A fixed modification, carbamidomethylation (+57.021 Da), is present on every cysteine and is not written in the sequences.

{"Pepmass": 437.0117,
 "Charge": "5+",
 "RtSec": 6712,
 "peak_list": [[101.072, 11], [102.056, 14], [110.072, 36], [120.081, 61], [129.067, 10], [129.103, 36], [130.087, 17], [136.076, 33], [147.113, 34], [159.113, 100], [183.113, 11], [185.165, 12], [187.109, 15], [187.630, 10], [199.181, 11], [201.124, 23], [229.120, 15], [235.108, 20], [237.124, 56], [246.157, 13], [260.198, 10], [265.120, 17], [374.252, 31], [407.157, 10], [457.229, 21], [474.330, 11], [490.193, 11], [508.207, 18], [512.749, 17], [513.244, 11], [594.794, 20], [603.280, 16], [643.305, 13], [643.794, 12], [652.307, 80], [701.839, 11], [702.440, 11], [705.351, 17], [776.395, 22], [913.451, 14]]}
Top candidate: TYGADLASVDFQHASEDARK
Confidence: near certain, 99%
Monoisotopic mass: 2180.0134 Da
Error: +4.0 ppm
Fragment ions:
159.113 → int(SV-CO)
652.307 → y11++
120.081 → imm(F)
237.124 → a2
110.072 → imm(H)
129.103 → y1-H2O
147.113 → y1
136.076 → imm(Y)
374.252 → y3
201.124 → int(DL-CO)
776.395 → y7
457.229 → y8++
594.794 → y10++
508.207 → b5
512.749 → y9-NH3++
130.087 → y1-NH3
265.120 → b2
705.351 → y6
603.280 → b6-H2O
229.120 → int(DL)
187.109 → int(SV)
913.451 → y8
102.056 → imm(E)
643.305 → y11-H2O++
643.794 → y11-NH3++
101.072 → imm(Q)
490.193 → b5-H2O
701.839 → y12++
407.157 → int(YGAD)
129.067 → int(GA)
187.630 → y3++

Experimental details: The sample material stems from Homo sapiens. Sample conditions: material: colorectal tissue, microdissected cells (FFPE); clinical group: adenoma. The enzyme used for digestion was trypsin. The peptide ions were fragmented by HCD.